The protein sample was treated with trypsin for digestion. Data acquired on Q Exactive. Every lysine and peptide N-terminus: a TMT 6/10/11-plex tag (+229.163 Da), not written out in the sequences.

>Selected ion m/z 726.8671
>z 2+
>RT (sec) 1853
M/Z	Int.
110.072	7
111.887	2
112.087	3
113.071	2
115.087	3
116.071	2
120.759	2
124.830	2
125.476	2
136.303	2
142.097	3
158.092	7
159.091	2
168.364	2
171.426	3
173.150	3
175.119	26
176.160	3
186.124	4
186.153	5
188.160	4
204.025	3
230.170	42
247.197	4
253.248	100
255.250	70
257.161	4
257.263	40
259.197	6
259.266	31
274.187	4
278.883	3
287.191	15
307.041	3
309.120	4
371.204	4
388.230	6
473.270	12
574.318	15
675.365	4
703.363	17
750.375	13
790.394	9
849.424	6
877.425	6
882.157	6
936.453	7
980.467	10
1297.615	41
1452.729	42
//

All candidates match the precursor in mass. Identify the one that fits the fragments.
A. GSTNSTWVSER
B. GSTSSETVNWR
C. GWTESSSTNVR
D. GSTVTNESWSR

C, that is, GWTESSSTNVR. b and y ions matched: 2 for A, 4 for B, 11 for C and 2 for D.

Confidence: confident
Peaks accounted for: 112.087 -> imm(R-NH3), 158.092 -> y1-NH3, 159.091 -> imm(W), 175.119 -> y1, 230.170 -> tag ion, 257.161 -> y2-NH3, 259.197 -> a1, 274.187 -> y2, 287.191 -> b1, 371.204 -> y3-NH3, 388.230 -> y3, 473.270 -> b2, 574.318 -> b3, 675.365 -> a4, 703.363 -> b4, 750.375 -> y7, 790.394 -> b5, 849.424 -> a6, 877.425 -> b6, 980.467 -> y9, 1452.729 -> parent